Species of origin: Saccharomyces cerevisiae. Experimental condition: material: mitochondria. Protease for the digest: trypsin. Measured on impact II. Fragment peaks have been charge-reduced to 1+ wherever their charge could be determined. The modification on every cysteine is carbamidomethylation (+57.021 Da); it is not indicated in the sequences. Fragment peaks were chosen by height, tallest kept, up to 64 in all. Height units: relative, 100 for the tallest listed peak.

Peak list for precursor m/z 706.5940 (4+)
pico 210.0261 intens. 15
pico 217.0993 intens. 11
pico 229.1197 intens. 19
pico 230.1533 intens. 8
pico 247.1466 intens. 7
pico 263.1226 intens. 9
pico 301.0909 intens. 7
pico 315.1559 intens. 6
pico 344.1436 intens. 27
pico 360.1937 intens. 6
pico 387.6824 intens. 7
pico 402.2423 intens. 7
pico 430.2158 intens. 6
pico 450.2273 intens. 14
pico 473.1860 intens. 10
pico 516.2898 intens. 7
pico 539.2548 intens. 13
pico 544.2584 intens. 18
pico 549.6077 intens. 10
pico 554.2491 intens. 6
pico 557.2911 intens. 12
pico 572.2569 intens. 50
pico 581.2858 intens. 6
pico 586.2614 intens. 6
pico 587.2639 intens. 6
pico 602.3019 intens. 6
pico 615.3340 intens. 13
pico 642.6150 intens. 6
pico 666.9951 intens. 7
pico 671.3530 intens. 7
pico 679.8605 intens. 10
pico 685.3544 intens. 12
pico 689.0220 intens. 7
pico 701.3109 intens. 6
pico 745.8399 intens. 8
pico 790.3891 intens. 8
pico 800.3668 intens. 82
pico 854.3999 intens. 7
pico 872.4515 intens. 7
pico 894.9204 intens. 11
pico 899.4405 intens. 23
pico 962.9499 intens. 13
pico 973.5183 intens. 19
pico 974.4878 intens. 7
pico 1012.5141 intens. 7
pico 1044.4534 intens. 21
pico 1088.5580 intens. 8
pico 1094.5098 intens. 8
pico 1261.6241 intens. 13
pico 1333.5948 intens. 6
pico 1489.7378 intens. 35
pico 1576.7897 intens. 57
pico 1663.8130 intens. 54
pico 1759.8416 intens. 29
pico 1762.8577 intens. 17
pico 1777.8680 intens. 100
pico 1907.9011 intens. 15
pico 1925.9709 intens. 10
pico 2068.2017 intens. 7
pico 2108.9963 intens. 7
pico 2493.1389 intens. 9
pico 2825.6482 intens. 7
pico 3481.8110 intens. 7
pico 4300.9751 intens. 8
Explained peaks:
mz,ion
402.2423,y4
516.2898,y5 +N
973.5183,y9
615.3340,y11^2 +QK
679.8605,y12^2 +E
1489.7378,y13 +M
1576.7897,y14 +S
1663.8130,y15 +S
1777.8680,y16 +N
962.9499,y17^2 +F
1012.5141,y18^2 +V
229.1197,b2 +VE
344.1436,b3 +D
572.2569,b5 +DL
685.3544,b6 +L
800.3668,b7 +D
899.4405,b8 +V
430.2158,y8-17^2
671.3530,y12-17^2
1759.8416,y16-18
1907.9011,y17-17
554.2491,b5-18
247.1466,VF internal
Candidate peptides:
1) VEDDLLDVFNSSMEQKPVNFNGTPK, high, 99%
Calculated mass: 2822.3433 Da
Bonds covered: 15 of 24
Protein: Small ribosomal subunit protein mS46 (RSM28, Q03430)
Taxon: Saccharomyces cerevisiae
Order taken from the database: V1-E2, D4-L5, Q15-K16, P17-F20, G22-K25